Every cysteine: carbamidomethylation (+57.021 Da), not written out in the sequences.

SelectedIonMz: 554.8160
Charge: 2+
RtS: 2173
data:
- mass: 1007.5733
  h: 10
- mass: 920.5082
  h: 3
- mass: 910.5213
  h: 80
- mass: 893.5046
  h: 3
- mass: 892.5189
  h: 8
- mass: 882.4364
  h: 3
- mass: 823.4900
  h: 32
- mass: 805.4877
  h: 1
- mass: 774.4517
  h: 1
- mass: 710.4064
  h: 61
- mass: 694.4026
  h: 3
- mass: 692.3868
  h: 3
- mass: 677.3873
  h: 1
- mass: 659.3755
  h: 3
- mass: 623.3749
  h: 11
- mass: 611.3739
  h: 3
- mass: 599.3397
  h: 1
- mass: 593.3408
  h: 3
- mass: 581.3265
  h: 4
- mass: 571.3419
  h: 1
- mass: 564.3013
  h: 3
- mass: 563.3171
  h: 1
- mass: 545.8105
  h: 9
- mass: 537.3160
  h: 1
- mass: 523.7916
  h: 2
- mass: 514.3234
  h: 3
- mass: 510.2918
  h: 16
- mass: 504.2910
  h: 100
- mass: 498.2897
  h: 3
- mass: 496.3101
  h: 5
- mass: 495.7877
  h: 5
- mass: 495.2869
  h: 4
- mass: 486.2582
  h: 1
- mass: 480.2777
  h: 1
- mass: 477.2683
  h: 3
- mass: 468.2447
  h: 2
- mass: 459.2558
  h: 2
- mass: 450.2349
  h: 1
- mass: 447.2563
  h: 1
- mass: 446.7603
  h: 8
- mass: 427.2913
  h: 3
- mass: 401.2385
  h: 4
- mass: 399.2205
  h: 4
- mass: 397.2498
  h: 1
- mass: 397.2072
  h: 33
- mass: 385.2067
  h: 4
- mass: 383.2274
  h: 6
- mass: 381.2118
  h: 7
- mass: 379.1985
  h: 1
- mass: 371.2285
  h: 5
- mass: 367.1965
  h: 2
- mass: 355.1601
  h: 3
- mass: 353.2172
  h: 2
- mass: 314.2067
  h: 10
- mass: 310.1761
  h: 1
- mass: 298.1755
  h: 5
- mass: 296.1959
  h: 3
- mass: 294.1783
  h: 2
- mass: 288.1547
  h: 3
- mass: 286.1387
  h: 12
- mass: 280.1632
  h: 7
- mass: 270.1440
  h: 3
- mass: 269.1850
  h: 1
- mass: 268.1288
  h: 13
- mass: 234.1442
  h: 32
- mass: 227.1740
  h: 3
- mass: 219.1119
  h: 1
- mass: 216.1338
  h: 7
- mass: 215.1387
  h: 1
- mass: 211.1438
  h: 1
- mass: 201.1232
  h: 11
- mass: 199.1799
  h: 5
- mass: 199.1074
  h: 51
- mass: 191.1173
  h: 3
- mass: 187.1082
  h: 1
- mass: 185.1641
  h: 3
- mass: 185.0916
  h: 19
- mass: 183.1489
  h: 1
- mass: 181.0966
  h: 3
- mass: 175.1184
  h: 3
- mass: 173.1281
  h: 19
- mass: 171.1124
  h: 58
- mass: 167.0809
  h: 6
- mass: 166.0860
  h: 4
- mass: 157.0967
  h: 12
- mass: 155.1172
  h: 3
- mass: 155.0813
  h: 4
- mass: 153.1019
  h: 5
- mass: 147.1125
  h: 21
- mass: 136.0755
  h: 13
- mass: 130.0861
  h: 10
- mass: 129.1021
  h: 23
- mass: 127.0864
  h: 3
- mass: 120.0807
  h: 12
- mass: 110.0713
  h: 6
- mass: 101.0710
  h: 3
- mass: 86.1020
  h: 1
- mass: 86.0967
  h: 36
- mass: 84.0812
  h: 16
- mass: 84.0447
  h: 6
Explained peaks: 147.1125 y(1) +K; 234.1442 y(2) +S; 397.2072 y(3) +Y; 510.2918 y(4) +L; 623.3749 y(5) +L; 710.4064 y(6) +S; 823.4900 y(7) +L; 910.5213 y(8) +S; 1007.5733 y(9) +P; 504.2910 y(9)++; 199.1074 b(2) +TP; 286.1387 b(3) +S; 399.2205 b(4) +L; 486.2582 b(5) +S; 599.3397 b(6) +L; 129.1021 y(1)-H2O; 130.0861 y(1)-NH3; 216.1338 y(2)-H2O; 379.1985 y(3)-H2O; 805.4877 y(7)-H2O; 892.5189 y(8)-H2O; 446.7603 y(8)-H2O++; 447.2563 y(8)-NH3++; 495.2869 y(9)-H2O++; 181.0966 b(2)-H2O; 268.1288 b(3)-H2O; 381.2118 b(4)-H2O; 468.2447 b(5)-H2O; 581.3265 b(6)-H2O; 171.1124 a(2); 371.2285 a(4); 571.3419 a(6); 545.8105 precursor-H2O++; 157.0967 int(PS-CO); 167.0809 int(PS-H2O); 173.1281 int(SL-CO); 185.0916 int(PS); 199.1799 int(LL-CO); 201.1232 int(SL); 227.1740 int(LL); 270.1440 int(SLS-H2O); 280.1632 int(PSL-H2O); 288.1547 int(SLS); 296.1959 int(LSL-H2O); 298.1755 int(PSL); 314.2067 int(LSL); 385.2067 int(PSLS); 401.2385 int(SLSL); 427.2913 int(LSLL); 477.2683 int(SLLY); 498.2897 int(PSLSL); 611.3739 int(PSLSLL); 84.0812 Imm-K-NH3; 86.0967 Imm-L/I; 136.0755 Imm-Y; 495.7877 y(9)-H2O++ iso1
Best candidate: TPSLSLLYSK
How sure: almost certain, 99%
Competing matches: nothing close
Modified residues: none | Calculated mass: 1107.6176 Da | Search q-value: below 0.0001 | Precursor neutral mass: 1107.617 Da

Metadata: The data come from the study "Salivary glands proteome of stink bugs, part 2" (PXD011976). The analysed material came from Nezara viridula. Sample details: material: salivary glands; sex and stage: mature female; extract: soluble protein extract, trypsin digest. Protease for the digest: trypsin. Acquisition instrument: Q Exactive Plus.